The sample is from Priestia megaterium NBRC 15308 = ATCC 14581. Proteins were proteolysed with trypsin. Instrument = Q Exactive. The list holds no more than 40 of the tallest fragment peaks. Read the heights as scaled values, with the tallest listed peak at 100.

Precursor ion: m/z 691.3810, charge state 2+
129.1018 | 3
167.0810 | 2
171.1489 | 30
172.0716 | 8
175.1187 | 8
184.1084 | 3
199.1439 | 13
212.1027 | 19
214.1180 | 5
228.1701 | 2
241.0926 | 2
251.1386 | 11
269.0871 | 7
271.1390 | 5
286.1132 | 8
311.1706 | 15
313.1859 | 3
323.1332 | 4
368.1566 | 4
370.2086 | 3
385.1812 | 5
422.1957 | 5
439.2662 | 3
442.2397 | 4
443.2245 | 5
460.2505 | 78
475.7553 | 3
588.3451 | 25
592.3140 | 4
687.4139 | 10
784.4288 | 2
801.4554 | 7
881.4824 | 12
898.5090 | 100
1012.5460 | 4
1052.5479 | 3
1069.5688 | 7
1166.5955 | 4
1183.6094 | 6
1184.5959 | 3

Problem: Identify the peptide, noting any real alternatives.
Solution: VVNGNPNVKPSTR
Confidence: 0.99

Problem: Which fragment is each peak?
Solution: 898.5090 -> y8, 460.2505 -> y4, 171.1489 -> a2, 588.3451 -> y5, 212.1027 -> internal NP, 311.1706 -> internal PNV, 199.1439 -> b2, 881.4824 -> y8-NH3, 687.4139 -> y6, 172.0716 -> internal NG, 286.1132 -> internal NGN, 175.1187 -> y1, 1069.5688 -> y10, 801.4554 -> y7, 1183.6094 -> y11, 385.1812 -> internal VNGN, 443.2245 -> y4-NH3, 271.1390 -> internal VNG, 214.1180 -> internal VN, 592.3140 -> y11^2, 1166.5955 -> y11-NH3, 1012.5460 -> y9, 442.2397 -> y4-H2O, 313.1859 -> b3, 1052.5479 -> y10-NH3, 370.2086 -> b4, 439.2662 -> internal PNVK, 184.1084 -> internal NP-CO, 228.1701 -> internal VK, 784.4288 -> y7-NH3

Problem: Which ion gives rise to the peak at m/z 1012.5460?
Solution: The peak at m/z 1012.5460 is y9: the last 9 residues (NPNVKPSTR), charge 1+.

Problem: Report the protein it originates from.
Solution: Catabolite control protein A (ccpA, P46828), residues 22 to 34.

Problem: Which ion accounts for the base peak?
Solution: m/z 898.5090 corresponds to y8, i.e. the last 8 residues (PNVKPSTR), charge 1+.

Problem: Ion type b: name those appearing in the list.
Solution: b2, b3 and b4.